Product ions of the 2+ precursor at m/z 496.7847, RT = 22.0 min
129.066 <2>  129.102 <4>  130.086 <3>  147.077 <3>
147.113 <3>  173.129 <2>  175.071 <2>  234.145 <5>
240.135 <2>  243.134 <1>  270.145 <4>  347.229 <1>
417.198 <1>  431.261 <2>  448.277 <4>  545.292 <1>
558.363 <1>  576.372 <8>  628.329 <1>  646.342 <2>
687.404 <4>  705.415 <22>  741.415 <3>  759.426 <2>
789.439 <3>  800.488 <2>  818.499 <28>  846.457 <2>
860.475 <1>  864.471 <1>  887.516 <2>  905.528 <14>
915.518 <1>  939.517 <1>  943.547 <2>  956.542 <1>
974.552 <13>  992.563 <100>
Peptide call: SSIEKTISK (confidence 0.99)
Formula: C42H77N11O16
Precursor error: -0.1 ppm
Matched intensity: 88%
Bonds covered: 8 of 8
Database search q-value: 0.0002
Labelled peaks:
129.102  y1-18
130.086  y1-17
147.077  a2
147.113  y1
175.071  b2
234.145  y2
243.134  int IE
270.145  b3-18
347.229  y3
417.198  b4
448.277  y4
545.292  b5
558.363  y5-18
576.372  y5
628.329  b6-18
646.342  b6
687.404  y6-18
705.415  y6
741.415  b7-18
759.426  b7
800.488  y7-18
818.499  y7
846.457  b8
887.516  y8-18
905.528  y8
992.563  precursor

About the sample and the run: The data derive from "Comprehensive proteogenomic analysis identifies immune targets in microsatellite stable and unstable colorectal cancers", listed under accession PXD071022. The sample derives from Homo sapiens. Experimental condition: material: primary tumor tissue (colon); clinical group: colorectal adenocarcinoma; extract: HLA class I peptides (W6/32 immunoprecipitation). Which protease was used? None; the peptides were measured undigested. The instrument used was Orbitrap Ascend.